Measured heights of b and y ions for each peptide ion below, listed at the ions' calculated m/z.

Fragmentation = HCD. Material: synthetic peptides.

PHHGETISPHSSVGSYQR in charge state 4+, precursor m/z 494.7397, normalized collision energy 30
• 175.119 -> 108 (y1)
• 186.593 -> 61 (b3 2+)
• 215.103 -> 61 (b4 2+)
• 233.624 -> 103 (y3 2+)
• 235.119 -> 334 (b2)
• 277.140 -> 109 (y4 2+)
• 279.625 -> 434 (b5 2+)
• 303.178 -> 308 (y2)
• 305.651 -> 95 (y5 2+)
• 330.148 -> 424 (b6 2+)
• 355.185 -> 34 (y6 2+)
• 365.177 -> 400 (b10 3+)
• 372.178 -> 135 (b3)
• 386.690 -> 164 (b7 2+)
• 394.188 -> 316 (b11 3+)
• 402.195 -> 15 (y11 3+)
• 423.199 -> 342 (b12 3+)
• 429.199 -> 56 (b4)
• 430.206 -> 237 (b8 2+)
• 442.217 -> 21 (y8 2+)
• 456.221 -> 89 (b13 3+)
• 466.241 -> 394 (y3)
• 473.572 -> 35 (y13 3+)
• 475.229 -> 85 (b14 3+)
• 478.733 -> 153 (b9 2+)
• 510.746 -> 604 (y9 2+)
• 547.262 -> 132 (b10 2+)
• 553.273 -> 276 (y4)
• 558.242 -> 149 (b5)
• 559.273 -> 323 (y10 2+)
• 581.280 -> 111 (y16 3+)
• 590.778 -> 83 (b11 2+)
• 602.789 -> 520 (y11 2+)
• 610.294 -> 1000 (y5)
• 626.966 -> 245 (y17 3+)
• 634.294 -> 117 (b12 2+)
• 683.829 -> 39 (b13 2+)
• 709.363 -> 209 (y6)
• 709.855 -> 206 (y13 2+)
• 712.339 -> 156 (b14 2+)
• 755.855 -> 63 (b15 2+)
• 772.374 -> 36 (b7)
• 774.376 -> 41 (y14 2+)
• 796.395 -> 292 (y7)
• 802.887 -> 57 (y15 2+)
• 859.406 -> 48 (b8)
• 883.427 -> 350 (y8)
• 1020.486 -> 28 (y9)
• 1117.538 -> 27 (y10)

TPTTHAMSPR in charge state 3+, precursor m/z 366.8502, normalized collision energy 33
• 175.119 -> 192 (y1)
• 199.108 -> 108 (b2)
• 269.635 -> 24 (b5 2+)
• 272.172 -> 138 (y2)
• 349.674 -> 771 (y6 2+)
• 359.204 -> 320 (y3)
• 400.198 -> 207 (y7 2+)
• 401.203 -> 31 (b4)
• 450.721 -> 204 (y8 2+)
• 490.244 -> 582 (y4)
• 499.248 -> 96 (y9 2+)
• 561.281 -> 1000 (y5)
• 698.340 -> 344 (y6)
• 799.388 -> 102 (y7)
• 900.436 -> 83 (y8)

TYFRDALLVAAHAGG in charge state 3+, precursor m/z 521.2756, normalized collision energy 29
• 133.061 -> 21 (y2)
• 204.098 -> 15 (y3)
• 242.119 -> 26 (y6 2+)
• 265.118 -> 77 (b2)
• 291.653 -> 157 (y7 2+)
• 341.157 -> 294 (y4)
• 342.161 -> 54 (b5 2+)
• 348.195 -> 52 (y8 2+)
• 377.680 -> 88 (b6 2+)
• 412.187 -> 279 (b3)
• 412.194 -> 279 (y5)
• 434.222 -> 70 (b7 2+)
• 483.231 -> 912 (y6)
• 490.764 -> 68 (b8 2+)
• 540.298 -> 9 (b9 2+)
• 568.288 -> 16 (b4)
• 575.816 -> 25 (b10 2+)
• 575.820 -> 25 (y12 2+)
• 582.299 -> 801 (y7)
• 649.354 -> 385 (y13 2+)
• 683.315 -> 44 (b5)
• 695.383 -> 268 (y8)
• 730.886 -> 50 (y14 2+)
• 754.352 -> 399 (b6)
• 808.468 -> 13 (y9)
• 867.436 -> 1000 (b7)
• 980.520 -> 544 (b8)
• 1079.588 -> 18 (b9)
• 1221.663 -> 7 (b11)

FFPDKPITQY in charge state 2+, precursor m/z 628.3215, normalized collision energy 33
• 182.081 -> 175 (y1)
• 295.144 -> 162 (b2)
• 310.140 -> 61 (y2)
• 411.187 -> 78 (y3)
• 481.253 -> 512 (y8 2+)
• 554.787 -> 26 (y9 2+)
• 621.324 -> 422 (y5)
• 749.419 -> 145 (y6)
• 864.446 -> 160 (y7)
• 946.503 -> 13 (b8)
• 961.499 -> 1000 (y8)

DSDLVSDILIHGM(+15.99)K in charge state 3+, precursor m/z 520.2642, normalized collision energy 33
• 147.113 -> 167 (y1)
• 203.066 -> 542 (b2)
• 244.618 -> 38 (y4 2+)
• 294.148 -> 82 (y2)
• 301.160 -> 22 (y5 2+)
• 318.093 -> 1000 (b3)
• 351.170 -> 332 (y3)
• 357.702 -> 84 (y6 2+)
• 414.244 -> 184 (y7 2+)
• 431.177 -> 219 (b4)
• 471.758 -> 153 (y8 2+)
• 488.229 -> 615 (y4)
• 515.273 -> 845 (y9 2+)
• 530.246 -> 81 (b5)
• 564.808 -> 578 (y10 2+)
• 601.313 -> 508 (y5)
• 621.350 -> 119 (y11 2+)
• 678.863 -> 108 (y12 2+)
• 714.397 -> 510 (y6)
• 827.481 -> 146 (y7)
• 942.508 -> 195 (y8)
• 1029.540 -> 547 (y9)
• 1128.608 -> 81 (y10)